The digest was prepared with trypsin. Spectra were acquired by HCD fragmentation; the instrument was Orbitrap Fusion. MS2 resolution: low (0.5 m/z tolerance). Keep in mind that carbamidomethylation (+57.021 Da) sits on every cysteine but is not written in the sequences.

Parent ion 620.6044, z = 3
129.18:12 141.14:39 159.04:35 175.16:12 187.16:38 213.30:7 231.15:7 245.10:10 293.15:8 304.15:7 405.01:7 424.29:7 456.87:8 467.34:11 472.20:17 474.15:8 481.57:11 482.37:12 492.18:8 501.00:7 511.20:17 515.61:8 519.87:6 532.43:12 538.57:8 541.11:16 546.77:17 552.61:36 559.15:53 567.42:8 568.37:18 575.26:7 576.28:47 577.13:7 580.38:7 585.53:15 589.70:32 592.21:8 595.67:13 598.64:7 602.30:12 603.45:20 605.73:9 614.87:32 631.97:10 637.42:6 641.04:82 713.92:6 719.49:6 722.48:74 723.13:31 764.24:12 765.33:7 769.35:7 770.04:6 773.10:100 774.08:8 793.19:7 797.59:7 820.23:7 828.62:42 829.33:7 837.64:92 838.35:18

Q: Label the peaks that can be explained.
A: 159.04 [a2] | 175.16 [y1] | 187.16 [b2] | 472.20 [y7++] | 541.11 [y8++] | 567.42 [y9-H2O++] | 576.28 [y9++] | 580.38 [b5] | 589.70 [b10++] | 614.87 [precursor-H2O+++] | 631.97 [y10-H2O++] | 641.04 [y10++] | 722.48 [y11++] | 773.10 [y12++] | 837.64 [y13++]

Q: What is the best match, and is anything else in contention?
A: {"GEETYEAHCTSTYRR": 0.99}

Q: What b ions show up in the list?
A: b2, b5 and b10.

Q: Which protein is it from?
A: DUF4440 domain-containing protein (KEC54_26890, A0AAX3WHF7), residues 84 to 98 (not unique: other genes encoding it, 2).

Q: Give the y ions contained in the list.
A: y1, y7, y8, y9, y10, y11, y12 and y13.